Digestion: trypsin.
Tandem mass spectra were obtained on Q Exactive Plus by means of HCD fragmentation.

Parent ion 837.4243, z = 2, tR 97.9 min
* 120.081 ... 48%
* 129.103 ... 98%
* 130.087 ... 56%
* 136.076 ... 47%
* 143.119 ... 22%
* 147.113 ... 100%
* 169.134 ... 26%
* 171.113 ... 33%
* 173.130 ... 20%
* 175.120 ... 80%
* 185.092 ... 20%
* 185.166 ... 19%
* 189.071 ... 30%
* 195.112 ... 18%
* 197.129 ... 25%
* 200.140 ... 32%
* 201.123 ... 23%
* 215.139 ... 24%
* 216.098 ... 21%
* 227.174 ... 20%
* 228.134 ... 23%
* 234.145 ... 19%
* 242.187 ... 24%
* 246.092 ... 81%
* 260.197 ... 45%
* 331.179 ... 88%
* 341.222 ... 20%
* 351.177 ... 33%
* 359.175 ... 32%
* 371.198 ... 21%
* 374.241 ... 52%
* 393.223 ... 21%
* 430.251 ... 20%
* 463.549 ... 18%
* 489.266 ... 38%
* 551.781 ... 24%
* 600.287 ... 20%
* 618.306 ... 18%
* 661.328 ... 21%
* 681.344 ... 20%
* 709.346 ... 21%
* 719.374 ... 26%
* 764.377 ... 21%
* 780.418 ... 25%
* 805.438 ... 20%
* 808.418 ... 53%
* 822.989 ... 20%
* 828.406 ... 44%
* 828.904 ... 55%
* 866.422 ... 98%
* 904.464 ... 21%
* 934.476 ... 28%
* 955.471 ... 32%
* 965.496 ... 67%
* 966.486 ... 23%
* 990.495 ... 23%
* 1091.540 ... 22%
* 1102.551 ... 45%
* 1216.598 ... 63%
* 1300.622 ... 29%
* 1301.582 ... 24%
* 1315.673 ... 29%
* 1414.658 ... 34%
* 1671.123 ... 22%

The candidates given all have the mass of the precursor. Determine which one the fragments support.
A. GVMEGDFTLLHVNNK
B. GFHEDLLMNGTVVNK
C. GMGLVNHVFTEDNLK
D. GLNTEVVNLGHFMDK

GMGLVNHVFTEDNLK (C).

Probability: 99%
Ion assignments: 147.113: y1, 129.103: y1-H2O, 866.422: y7, 331.179: a4, 246.092: b3, 965.496: y8, 1216.598: y10, 130.087: y1-NH3, 828.904: parent-NH3++, 808.418: b8, 374.241: y3, 120.081: imm. F, 1102.551: y9, 260.197: y2, 828.406: parent-H2O++, 489.266: y4, 1414.658: b13, 351.177: internal VNH, 171.113: internal GL, 200.140: internal NL-CO, 955.471: b9, 359.175: b4, 189.071: b2, 1300.622: b12, 1315.673: y11, 780.418: a8, 242.187: y2-H2O, 551.781: y9++, 228.134: internal NL, 143.119: internal GL-CO, 764.377: b14++, 709.346: b7, 600.287: y5-H2O, 618.306: y5